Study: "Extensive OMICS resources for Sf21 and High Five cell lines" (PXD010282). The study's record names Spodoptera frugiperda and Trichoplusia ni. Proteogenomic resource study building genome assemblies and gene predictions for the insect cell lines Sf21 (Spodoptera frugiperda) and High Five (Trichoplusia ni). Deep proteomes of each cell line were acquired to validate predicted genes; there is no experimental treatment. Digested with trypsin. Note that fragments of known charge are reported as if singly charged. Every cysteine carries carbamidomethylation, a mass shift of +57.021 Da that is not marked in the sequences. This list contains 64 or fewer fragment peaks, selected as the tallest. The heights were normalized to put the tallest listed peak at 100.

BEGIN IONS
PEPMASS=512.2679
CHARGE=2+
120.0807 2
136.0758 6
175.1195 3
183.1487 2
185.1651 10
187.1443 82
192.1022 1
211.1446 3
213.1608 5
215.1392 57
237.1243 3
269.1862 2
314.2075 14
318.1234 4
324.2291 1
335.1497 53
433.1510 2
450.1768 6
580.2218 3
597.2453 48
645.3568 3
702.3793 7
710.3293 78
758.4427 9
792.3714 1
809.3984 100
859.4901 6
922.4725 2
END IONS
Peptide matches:
- TIVIFDCR (confidence 50%)
- TLVIFDCR (confidence 50%)
Ion assignments, taking the likeliest candidate: y1 175.1195 | y2 335.1497 | y3 450.1768 | y4 597.2453 | y5 710.3293 | y6 809.3984 | b2 215.1392 | b3 314.2075 | y2-NH3 318.1234 | y3-NH3 433.1510 | y4-NH3 580.2218 | y6-NH3 792.3714 | a2 187.1443 | IV-CO internal 185.1651 | IV internal 213.1608 | imm. F 120.0807